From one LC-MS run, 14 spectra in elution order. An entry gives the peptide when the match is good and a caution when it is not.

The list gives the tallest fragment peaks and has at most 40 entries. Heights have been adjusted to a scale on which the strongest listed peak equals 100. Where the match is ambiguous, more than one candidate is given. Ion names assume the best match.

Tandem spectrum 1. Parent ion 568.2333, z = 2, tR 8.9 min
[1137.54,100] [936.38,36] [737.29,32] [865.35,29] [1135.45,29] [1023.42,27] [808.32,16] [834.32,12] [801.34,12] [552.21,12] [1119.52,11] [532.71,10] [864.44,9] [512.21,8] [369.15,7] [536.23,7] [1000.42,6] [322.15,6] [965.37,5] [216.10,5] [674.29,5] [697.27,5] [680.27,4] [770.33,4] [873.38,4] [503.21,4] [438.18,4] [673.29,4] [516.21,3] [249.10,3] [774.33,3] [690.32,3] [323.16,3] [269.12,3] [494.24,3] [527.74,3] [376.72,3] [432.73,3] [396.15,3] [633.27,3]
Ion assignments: 322.15: y2, 532.71: y8^2+, 536.23: p-CH4SO^2+, 697.27: y5, 834.32: y6, 1000.42: y8-CH4SO, 1135.45: p
Candidate: ATEHMDEM(ox)R
Chance of being right: 0.75
Alternatives: ATEHM(ox)DEMR (0.15)
These differ only in where the modification sits.
Probably mixed in: ISAGAGQDDM(ox)R, 2+, precursor 568.75. Ions: 552.21: y4, 680.27: y5, 737.29: y6, 808.32: y7, 865.35: y8, 936.38: y9, 1023.42: y10

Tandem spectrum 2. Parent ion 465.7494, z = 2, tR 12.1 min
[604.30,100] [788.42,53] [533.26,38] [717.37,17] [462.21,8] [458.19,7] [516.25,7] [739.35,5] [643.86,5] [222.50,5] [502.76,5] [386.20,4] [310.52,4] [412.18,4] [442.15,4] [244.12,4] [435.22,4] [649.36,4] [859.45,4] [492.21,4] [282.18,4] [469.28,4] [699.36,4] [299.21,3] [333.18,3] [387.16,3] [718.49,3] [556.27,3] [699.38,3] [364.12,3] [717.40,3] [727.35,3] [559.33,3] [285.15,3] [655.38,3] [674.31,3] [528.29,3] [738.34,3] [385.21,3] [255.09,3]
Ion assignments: 333.18: y3, 385.21: int. IAAE, 386.20: y8-NH3^2+, 469.28: b6, 533.26: y5, 604.30: y6, 717.37: y7, 788.42: y8, 859.45: y9
Candidate: AAAIAAEADK
Chance of being right: 0.99
Alternatives: none found

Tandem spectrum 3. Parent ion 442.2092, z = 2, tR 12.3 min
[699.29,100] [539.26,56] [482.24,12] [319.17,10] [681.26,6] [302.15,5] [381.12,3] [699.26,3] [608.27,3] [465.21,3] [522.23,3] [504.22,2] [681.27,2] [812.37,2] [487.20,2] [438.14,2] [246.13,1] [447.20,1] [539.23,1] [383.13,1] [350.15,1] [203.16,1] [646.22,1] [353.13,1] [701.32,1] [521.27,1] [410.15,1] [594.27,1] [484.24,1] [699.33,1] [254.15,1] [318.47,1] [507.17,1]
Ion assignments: 302.15: y3-NH3, 319.17: y3, 350.15: y6^2+, 381.12: int. C(cam)GY, 438.14: int. C(cam)GYG, 465.21: y4-NH3, 482.24: y4, 522.23: y5-NH3, 539.26: y5, 681.27: y6-H2O, 699.29: y6, 812.37: y7
Candidate: AIC(cam)GYGSR
Chance of being right: 0.99
Alternatives: none found

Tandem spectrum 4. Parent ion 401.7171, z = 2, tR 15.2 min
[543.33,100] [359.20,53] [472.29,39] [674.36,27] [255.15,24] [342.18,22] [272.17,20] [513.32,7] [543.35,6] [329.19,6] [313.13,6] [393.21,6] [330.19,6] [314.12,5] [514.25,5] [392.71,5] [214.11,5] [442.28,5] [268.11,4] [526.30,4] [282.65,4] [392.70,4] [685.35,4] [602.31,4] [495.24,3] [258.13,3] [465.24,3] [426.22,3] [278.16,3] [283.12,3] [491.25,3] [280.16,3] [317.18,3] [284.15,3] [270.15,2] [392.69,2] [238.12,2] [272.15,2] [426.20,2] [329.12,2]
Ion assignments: 255.15: y2-NH3, 272.17: y2, 313.13: b3-H2O, 314.12: b3-NH3, 342.18: y3-NH3, 359.20: y3, 392.71: p-H2O^2+, 472.29: y4, 526.30: y5-NH3, 543.33: y5, 674.36: y6
Candidate: QMAISPR
Chance of being right: 0.99
Alternatives: none found

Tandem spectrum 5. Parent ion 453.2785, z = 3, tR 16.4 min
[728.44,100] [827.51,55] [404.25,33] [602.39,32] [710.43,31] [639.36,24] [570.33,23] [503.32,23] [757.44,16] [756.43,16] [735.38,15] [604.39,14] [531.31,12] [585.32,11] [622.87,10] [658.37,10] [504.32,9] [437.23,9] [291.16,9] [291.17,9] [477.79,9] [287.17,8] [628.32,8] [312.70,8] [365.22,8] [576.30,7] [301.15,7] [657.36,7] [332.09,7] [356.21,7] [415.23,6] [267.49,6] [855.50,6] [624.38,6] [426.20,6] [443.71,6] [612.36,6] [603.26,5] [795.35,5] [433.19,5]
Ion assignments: 291.16: y3, 404.25: y4, 477.79: b9^2+, 503.32: y5, 570.33: b5, 602.39: y6, 622.87: y12^2+, 639.36: b6-H2O, 657.36: b6, 756.43: b7, 855.50: b8
Candidate: IRKGDSVVVLSGK
Chance of being right: 0.99
Alternatives: none found

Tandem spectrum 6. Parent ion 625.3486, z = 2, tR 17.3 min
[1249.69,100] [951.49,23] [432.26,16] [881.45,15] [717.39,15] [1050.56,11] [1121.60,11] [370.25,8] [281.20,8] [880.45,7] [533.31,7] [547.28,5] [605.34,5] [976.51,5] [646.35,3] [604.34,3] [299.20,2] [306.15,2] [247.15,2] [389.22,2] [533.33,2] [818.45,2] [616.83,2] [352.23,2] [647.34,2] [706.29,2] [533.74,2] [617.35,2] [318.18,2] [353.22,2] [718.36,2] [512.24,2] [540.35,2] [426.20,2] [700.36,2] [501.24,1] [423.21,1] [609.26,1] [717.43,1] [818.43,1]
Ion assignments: 281.20: b3-H2O, 352.23: b4-H2O, 353.22: b4-NH3, 370.25: b4, 432.26: y4, 533.31: b5, 547.28: y5, 604.34: b6, 616.83: p-NH3^2+, 646.35: y6, 700.36: y7-NH3, 717.39: y7, 818.43: b8, 880.45: y8, 951.49: y9, 976.51: b10, 1050.56: y10, 1121.60: y11, 1249.69: p
Candidate: KAVAYAVDGTVR
Chance of being right: 0.99
Alternatives: none found

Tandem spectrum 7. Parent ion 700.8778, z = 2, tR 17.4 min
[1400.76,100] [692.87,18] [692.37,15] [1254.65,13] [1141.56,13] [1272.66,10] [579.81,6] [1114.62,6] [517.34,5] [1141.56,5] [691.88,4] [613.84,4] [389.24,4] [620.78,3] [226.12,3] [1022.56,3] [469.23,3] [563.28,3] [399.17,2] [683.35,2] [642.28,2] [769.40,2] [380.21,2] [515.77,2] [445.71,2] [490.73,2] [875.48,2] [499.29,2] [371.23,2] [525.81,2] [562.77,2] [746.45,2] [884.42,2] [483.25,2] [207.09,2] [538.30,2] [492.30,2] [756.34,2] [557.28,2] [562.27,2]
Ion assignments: 226.12: b2-NH3, 371.23: y3-H2O, 380.21: b3, 389.24: y3, 399.17: int. NHF, 517.34: y4, 562.27: b9-H2O^2+, 562.77: b9-NH3^2+, 579.81: y9^2+, 691.88: p-H2O^2+, 692.37: p-NH3^2+, 692.87: p-NH3^2+ 13C, 769.40: b6, 884.42: b7, 1141.56: b9, 1254.65: b10, 1272.66: y10, 1400.76: p
Candidate: KNHFELDKEIK
Chance of being right: 0.99
Alternatives: none found

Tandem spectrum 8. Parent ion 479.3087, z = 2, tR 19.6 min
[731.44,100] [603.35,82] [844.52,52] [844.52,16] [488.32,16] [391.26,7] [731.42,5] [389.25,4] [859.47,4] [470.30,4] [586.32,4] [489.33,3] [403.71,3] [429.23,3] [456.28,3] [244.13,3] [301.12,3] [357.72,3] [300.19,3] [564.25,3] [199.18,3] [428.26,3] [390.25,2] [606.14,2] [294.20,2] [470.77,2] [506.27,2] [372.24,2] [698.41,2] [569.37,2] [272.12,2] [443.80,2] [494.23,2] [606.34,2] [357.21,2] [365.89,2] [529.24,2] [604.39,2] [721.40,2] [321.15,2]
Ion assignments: 199.18: a2, 244.13: int. KD, 357.21: int. LKD, 357.72: y6-NH3^2+, 389.25: y3, 429.23: int. DVIT, 456.28: int. LKDV, 470.30: b4, 488.32: y4, 569.37: b5, 586.32: y5-NH3, 603.35: y5, 731.44: y6, 844.52: y7
Candidate: ILKDVITR
Chance of being right: 0.99
Alternatives: none found

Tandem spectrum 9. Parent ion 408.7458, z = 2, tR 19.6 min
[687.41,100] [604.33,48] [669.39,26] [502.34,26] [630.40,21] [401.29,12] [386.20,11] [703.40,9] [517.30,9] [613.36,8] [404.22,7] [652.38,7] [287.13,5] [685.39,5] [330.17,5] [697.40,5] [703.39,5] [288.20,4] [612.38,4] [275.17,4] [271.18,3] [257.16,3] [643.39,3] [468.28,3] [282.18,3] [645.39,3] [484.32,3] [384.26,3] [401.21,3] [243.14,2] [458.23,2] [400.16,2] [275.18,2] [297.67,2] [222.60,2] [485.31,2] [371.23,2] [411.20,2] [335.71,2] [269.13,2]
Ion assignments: 257.16: y3-H2O, 275.17: y3, 282.18: b3-H2O, 330.17: int. SLE, 386.20: y4-H2O, 404.22: y4, 517.30: y5, 604.33: y6, 613.36: b6, 685.39: y7-H2O, 703.40: y7
Candidate: LVSLEAGK
Chance of being right: 0.99
Alternatives: none found
Probably mixed in: MGQTLIR, 2+, precursor 409.73. Ions: 288.20: y2, 401.29: y3, 502.34: y4, 630.40: y5, 687.41: y6

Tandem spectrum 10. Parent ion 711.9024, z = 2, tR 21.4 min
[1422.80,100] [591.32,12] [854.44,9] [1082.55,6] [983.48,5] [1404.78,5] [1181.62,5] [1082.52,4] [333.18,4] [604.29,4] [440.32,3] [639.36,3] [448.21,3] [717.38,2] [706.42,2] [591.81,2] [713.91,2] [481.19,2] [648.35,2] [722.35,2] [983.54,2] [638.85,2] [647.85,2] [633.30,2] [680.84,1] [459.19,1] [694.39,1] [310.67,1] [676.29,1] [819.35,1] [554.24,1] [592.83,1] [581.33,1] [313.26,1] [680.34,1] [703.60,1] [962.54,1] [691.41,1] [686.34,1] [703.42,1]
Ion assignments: 313.26: a3, 333.18: y3, 440.32: b4, 448.21: y4, 581.33: b11^2+, 591.32: y11^2+, 604.29: y6, 638.85: b12^2+, 647.85: y12^2+, 648.35: y12^2+ 13C, 706.42: b6, 717.38: y7, 854.44: y8, 983.48: y9, 1082.55: y10, 1181.62: y11, 1422.80: p
Candidate: KIVVEHLGVDADK
Chance of being right: 0.99
Alternatives: none found

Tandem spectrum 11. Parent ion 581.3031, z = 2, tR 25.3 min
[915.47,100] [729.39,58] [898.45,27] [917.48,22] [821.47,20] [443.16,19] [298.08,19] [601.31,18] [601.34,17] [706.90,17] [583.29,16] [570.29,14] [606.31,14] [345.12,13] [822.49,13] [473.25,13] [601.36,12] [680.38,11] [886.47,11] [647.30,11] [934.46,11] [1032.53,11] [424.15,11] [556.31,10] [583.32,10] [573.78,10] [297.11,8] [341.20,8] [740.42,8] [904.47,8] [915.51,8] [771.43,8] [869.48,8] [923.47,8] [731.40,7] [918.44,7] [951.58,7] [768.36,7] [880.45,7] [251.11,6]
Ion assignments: 583.32: y5-NH3, 729.39: y6, 898.45: y7-NH3, 915.47: y7, 918.44: b7
Candidate: FVWEEARPK
Chance of being right: 0.90
Alternatives: none found

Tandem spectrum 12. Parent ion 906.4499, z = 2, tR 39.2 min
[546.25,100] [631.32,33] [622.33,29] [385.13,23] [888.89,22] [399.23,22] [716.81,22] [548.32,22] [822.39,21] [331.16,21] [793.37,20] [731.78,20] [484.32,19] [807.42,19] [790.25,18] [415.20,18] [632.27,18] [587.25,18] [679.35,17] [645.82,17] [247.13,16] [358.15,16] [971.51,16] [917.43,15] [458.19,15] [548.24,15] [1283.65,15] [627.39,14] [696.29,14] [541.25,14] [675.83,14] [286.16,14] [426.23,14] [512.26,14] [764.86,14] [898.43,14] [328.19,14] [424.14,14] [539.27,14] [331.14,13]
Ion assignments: 331.16: b4, 426.23: b5-H2O, 548.32: y4, 675.83: y12-H2O^2+, 679.35: y5, 807.42: y6
Candidate: SGVSINGFEGGQMPIYR
Chance of being right: 0.90
Alternatives: none found

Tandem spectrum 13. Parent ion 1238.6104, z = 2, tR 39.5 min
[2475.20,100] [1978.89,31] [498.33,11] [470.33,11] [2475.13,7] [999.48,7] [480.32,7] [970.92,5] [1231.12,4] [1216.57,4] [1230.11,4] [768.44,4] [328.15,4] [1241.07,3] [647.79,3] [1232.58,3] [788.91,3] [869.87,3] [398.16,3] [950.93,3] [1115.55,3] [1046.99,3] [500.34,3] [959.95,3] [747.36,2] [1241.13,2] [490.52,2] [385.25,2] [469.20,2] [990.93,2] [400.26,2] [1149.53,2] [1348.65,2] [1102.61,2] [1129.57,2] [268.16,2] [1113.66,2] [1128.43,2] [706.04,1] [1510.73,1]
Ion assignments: 268.16: int. IPG, 328.15: int. TPE, 385.25: b4, 469.20: int. PGDQA, 470.33: a5, 480.32: b5-H2O, 498.33: b5, 1115.55: y10, 1129.57: b11, 1216.57: y11, 1230.11: p-NH3^2+, 1978.89: y18
Candidate: VLATIPGDQAYMTPEESGC(cam)PLVK
Chance of being right: 0.60
Alternatives: none found

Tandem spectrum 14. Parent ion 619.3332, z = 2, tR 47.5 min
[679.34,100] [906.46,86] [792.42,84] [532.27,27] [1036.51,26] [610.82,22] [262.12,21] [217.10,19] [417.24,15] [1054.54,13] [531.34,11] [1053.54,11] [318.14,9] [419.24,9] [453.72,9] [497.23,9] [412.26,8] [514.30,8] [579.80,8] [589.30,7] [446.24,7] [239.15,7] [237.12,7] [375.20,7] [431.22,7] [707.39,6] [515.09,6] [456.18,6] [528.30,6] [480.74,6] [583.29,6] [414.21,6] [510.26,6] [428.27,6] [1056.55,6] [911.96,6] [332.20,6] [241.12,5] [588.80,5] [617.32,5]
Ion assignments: 262.12: int. FN, 332.20: b3, 375.20: int. LFN, 417.24: y4, 446.24: b4, 532.27: y5, 610.82: p-NH3^2+, 679.34: y6, 792.42: y7, 906.46: y8, 1036.51: y9-NH3, 1053.54: y9, 1054.54: y9 13C
Candidate: ALFNLFDAAQK
Chance of being right: 0.99
Alternatives: none found

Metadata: Species: Brucella abortus. Sample details: material: cell lysate; extract: Strep-tag affinity pull-down of MpcA (MagStrep XT beads). The sample was digested using trypsin. The data come from timsTOF Pro.